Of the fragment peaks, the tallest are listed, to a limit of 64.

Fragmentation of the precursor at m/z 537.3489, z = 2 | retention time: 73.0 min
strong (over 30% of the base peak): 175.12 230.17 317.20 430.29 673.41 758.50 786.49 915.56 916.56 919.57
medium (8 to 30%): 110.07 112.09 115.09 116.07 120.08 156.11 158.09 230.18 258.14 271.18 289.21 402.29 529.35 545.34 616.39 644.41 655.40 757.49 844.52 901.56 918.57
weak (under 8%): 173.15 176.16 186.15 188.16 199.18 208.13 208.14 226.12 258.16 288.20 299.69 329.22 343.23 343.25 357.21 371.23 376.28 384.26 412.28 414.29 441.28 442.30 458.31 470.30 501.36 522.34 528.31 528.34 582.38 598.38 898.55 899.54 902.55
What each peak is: y1 at 175.12 | y2 at 288.20 | y4 at 458.31 | y5 at 545.34 | y6 at 644.41 | y7 at 757.49 | b1 at 317.20 | b2 at 430.29 | b3 at 529.35 | b4 at 616.39 | b5 at 673.41 | b6 at 786.49 | y1-NH3 at 158.09 | y2-NH3 at 271.18 | y3-NH3 at 384.26 | y4-NH3 at 441.28 | y5-NH3 at 528.31 | b2-H2O at 412.28 | b4-H2O at 598.38 | b5-H2O at 655.40 | a1 at 289.21 | a2 at 402.29 | a3 at 501.36 | a6 at 758.50 | precursor-H2O^2 at 528.34 | internal SGL at 258.14 | internal LVSG at 357.21 | internal SGLI at 371.23 | imm R-NH3 at 112.09 | cleaved tag at 230.17
Best match: (+229.16)-SLVSGLIR [99%]
Modifications: a TMT 6/10/11-plex tag on the N-terminus
Elemental formula: C45[13C]4H89N12[15N]O13
Monoisotopic mass: 1072.6807 Da
Intensity explained: 64%
Bonds covered: 7 of 7
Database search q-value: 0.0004
Protein match: Stalled ribosome sensor GCN1 (GCN1, Q92616)
Position in protein: 2192-2199
Precursor neutral mass: 1072.683 Da
Order taken from the database: none

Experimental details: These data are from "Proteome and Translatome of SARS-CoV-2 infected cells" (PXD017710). Species: Homo sapiens. Experimental condition: run type: fraction series; material: cells; fraction: 7. Proteins were proteolysed with trypsin. Spectra were recorded on Q Exactive HF using HCD fragmentation.